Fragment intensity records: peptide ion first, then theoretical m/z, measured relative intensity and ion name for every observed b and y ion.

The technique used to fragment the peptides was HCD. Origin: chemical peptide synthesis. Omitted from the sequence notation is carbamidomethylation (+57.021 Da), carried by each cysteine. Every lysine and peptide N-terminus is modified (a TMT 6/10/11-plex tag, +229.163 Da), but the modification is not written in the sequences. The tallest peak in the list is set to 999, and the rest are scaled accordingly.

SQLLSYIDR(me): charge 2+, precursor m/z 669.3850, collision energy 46
189.135	999	y1+
304.162	60	y2+
317.202	290	b1+
445.261	519	b2+
558.345	350	b3+
580.309	20	y4+
667.341	40	y5+
671.429	150	b4+
758.461	130	b5+
780.425	30	y6+
893.509	30	y7+

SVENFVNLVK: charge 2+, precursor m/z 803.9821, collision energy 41
317.202	829	b1+
376.276	999	y1+
416.271	430	b2+
475.344	490	y2+
545.313	609	b3+
588.428	260	y3+
659.356	929	b4+
702.471	420	y4+
801.540	200	y5+
806.425	809	b5+
905.493	420	b6+
948.608	90	y6+
1019.536	579	b7+
1062.651	70	y7+
1132.620	200	b8+
1191.693	60	y8+
1231.688	80	b9+
1290.762	20	y9+

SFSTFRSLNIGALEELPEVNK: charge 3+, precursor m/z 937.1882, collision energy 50
317.202	829	b1+
376.276	889	y1+
464.271	589	b2+
478.264	140	b6++
490.319	779	y2+
521.780	40	b7++
551.303	699	b3+
578.322	60	b8++
589.387	380	y3+
635.343	539	b9++
652.350	999	b4+
691.885	80	b10++
718.430	260	y4+
720.396	589	b11++
755.914	320	b12++
799.419	500	b5+
812.456	170	b13++
815.482	450	y5+
876.978	60	b14++
955.520	110	b6+
1155.636	50	b8+
1269.679	100	b9+
1439.784	70	b11+

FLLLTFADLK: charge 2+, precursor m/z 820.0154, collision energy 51
376.276	120	y1+
377.239	999	b1+
489.360	140	y2+
490.323	569	b2+
603.407	250	b3+
675.424	10	y4+
716.491	60	b4+
817.539	20	b5+

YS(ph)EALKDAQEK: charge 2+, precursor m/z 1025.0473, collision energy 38
376.276	939	y1+
393.234	559	b1+
505.318	330	y2+
560.232	30	b2+
588.853	60	y6++
633.377	220	y3+
645.395	50	y7++
673.344	10	b7++
680.914	110	y8++
689.274	40	b3+
704.414	999	y4+
745.435	60	y9++
760.312	60	b4+
819.441	250	y5+
1176.699	90	y6+
1289.783	20	y7+
1360.820	40	y8+

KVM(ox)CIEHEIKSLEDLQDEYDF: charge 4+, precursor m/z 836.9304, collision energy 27
166.086	219	y1+
281.113	343	y2+
444.177	156	y3+
458.254	31	b7+++
501.268	62	b8+++
618.348	62	b6++
658.049	156	b10+++
686.878	62	b7++
687.060	94	b11+++
724.754	125	b12+++
751.399	94	b8++
767.769	250	b13+++
806.111	656	b14+++
843.806	468	b15+++
886.492	562	b16+++
924.834	593	b17+++
967.848	999	b18+++
1022.203	250	b19+++
1060.545	250	b20+++

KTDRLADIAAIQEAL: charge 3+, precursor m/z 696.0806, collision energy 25
132.102	161	y1+
203.139	258	y2+
332.182	97	y3+
402.255	64	b3++
460.240	97	y4+
629.880	193	b7++
686.422	97	b8++
721.940	193	b9++
757.459	741	b10++
814.001	999	b11++
878.030	612	b12++
942.551	483	b13++
978.070	161	b14++